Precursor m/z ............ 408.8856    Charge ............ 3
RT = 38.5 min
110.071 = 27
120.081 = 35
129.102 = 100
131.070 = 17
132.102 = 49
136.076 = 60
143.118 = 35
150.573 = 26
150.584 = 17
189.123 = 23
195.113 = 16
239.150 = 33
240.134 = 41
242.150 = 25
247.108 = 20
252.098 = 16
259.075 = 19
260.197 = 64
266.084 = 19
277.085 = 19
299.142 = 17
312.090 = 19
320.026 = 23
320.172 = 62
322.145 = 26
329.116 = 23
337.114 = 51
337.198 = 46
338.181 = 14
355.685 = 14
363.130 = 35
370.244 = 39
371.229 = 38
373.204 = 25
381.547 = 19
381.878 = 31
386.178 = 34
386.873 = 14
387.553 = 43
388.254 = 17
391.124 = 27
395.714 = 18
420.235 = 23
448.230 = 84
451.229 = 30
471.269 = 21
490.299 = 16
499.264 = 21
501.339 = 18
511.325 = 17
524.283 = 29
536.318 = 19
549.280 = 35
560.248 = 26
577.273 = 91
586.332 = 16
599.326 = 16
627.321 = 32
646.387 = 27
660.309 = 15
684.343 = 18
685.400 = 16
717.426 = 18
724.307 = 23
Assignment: RYQEM[Oxidation]IQKL
Match confidence: 99%
Other candidates: none
Modifications: oxidation on M5
Molecular formula: C53H89N15O16S
Monoisotopic mass: 1223.6332 Da
Precursor error: +1.4 ppm
Explained intensity: 36%
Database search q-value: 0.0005
Protein's organism: Homo sapiens
Observed mass: 1223.635 Da
Order taken from the database: R1-Y2
Annotation: 577.273 is b4 | 448.230 is b3 | 260.197 is y2 | 320.172 is b2 | 136.076 is imm(Y) | 132.102 is y1 | 387.553 is p-CH4SO³⁺ | 370.244 is y3-H2O | 371.229 is y3-NH3 | 549.280 is a4 | 560.248 is b4-NH3 | 420.235 is a3 | 724.307 is b5 | 501.339 is y4 | 388.254 is y3 | 660.309 is b5-CH4SO

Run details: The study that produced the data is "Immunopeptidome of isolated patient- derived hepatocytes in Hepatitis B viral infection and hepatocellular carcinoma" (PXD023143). Organism(s): Homo sapiens. Sample conditions: extract: HLA-I bound peptides (immunoprecipitation). Proteolytic digestion was not part of the sample preparation. MS/MS on Orbitrap Fusion Lumos, fragmentation by HCD.